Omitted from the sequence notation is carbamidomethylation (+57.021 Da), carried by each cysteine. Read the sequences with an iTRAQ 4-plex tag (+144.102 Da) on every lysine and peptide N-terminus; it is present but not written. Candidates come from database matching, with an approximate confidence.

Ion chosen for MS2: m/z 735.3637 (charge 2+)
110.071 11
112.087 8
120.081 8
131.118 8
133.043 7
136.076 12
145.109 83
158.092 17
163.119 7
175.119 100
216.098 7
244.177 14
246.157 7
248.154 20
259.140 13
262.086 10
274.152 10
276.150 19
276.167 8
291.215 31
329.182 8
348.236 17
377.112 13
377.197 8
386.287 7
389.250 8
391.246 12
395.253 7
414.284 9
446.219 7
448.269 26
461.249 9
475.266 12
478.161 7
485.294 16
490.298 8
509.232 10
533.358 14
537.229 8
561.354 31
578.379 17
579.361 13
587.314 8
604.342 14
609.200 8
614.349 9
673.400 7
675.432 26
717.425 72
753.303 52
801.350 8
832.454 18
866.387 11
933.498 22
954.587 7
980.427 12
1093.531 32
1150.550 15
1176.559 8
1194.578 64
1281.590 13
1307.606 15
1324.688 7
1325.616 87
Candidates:
1) MTCTDINTLTR (prob. 99%)
Formula: C56[13C]3H104N17[15N]O21S2; Precursor mass error: -0.5 ppm; Matched intensity: 52%; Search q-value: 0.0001; Specificity: one end was not made by the enzyme
Annotation:
110.071 11 unknown
112.087 8 immonium R-NH3
120.081 8 unknown
131.118 8 unknown
133.043 7 immonium C(cam)
136.076 12 unknown
145.109 83 whole tag
158.092 17 y1-NH3
163.119 7 unknown
175.119 100 y1
216.098 7 int. NT
244.177 14 unknown
246.157 7 unknown
248.154 20 a1
259.140 13 y2-NH3
262.086 10 int. TC
274.152 10 unknown
276.150 19 b1
276.167 8 y2
291.215 31 unknown
329.182 8 int. INT
348.236 17 unknown
377.112 13 int. CTD
377.197 8 b2
386.287 7 unknown
389.250 8 y3
391.246 12 unknown
395.253 7 unknown
414.284 9 unknown
446.219 7 unknown
448.269 26 unknown
461.249 9 unknown
475.266 12 unknown
478.161 7 int. TCTD
485.294 16 unknown
490.298 8 y4
509.232 10 a3
533.358 14 unknown
537.229 8 b3
561.354 31 unknown
578.379 17 unknown
579.361 13 unknown
587.314 8 y5-NH3
604.342 14 y5
609.200 8 unknown
614.349 9 unknown
673.400 7 unknown
675.432 26 unknown
717.425 72 y6
753.303 52 b5
801.350 8 unknown
832.454 18 y7
866.387 11 b6
933.498 22 y8
954.587 7 unknown
980.427 12 b7
1093.531 32 y9
1150.550 15 unknown
1176.559 8 b9-H2O
1194.578 64 unknown
1281.590 13 unknown
1307.606 15 unknown
1324.688 7 unknown
1325.616 87 unknown

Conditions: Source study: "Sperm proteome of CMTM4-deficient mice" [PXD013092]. Sample species: Mus musculus. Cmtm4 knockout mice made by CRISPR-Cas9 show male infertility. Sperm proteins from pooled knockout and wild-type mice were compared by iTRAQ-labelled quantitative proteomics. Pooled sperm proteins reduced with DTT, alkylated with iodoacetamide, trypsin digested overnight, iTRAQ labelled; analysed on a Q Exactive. Protease: trypsin. Instrument of acquisition: Q Exactive.